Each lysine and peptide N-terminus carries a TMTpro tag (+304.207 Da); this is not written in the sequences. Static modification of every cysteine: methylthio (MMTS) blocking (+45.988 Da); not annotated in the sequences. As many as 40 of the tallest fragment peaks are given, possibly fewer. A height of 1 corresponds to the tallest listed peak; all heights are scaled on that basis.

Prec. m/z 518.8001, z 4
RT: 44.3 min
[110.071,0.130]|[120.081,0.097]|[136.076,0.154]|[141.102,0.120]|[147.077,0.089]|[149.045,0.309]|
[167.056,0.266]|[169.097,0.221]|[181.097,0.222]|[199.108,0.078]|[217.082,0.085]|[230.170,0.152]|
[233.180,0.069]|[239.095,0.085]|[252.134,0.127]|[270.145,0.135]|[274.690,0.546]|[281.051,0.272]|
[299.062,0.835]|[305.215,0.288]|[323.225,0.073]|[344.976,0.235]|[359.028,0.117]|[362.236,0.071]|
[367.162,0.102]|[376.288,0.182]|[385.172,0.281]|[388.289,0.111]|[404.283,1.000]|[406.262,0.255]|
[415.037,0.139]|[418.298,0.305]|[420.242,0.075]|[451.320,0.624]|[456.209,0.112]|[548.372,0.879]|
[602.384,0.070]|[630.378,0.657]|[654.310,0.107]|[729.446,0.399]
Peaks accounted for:
451.320	y1
548.372	y2
274.690	y2++
404.283	b1
630.378	b3
729.446	b4
376.288	a1
602.384	a3
141.102	internal-AP-CO
169.097	internal-AP
181.097	internal-PT-H2O
199.108	internal-PT
217.082	internal-TD
252.134	internal-PTA-H2O
270.145	internal-PTA
385.172	internal-PATD
456.209	internal-PATDA
305.215	cleaved tag
Match: VPEVPTAPATDAAPK (0.90)
PTMs: only the fixed ones; Calculated monoisotopic mass: 2071.1811 Da; Bonds covered: 5 of 14; Observed mass: 2071.171 Da; Order taken from the database: P2-E3, P5-A13

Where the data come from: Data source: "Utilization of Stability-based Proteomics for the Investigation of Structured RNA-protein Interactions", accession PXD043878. The sample comes from Homo sapiens. Conditions of this sample: strain: LNCaP; material: nuclear lysate. Proteins were subjected to digestion with trypsin. MS instrument: Orbitrap Exploris 480 | fragmentation: HCD.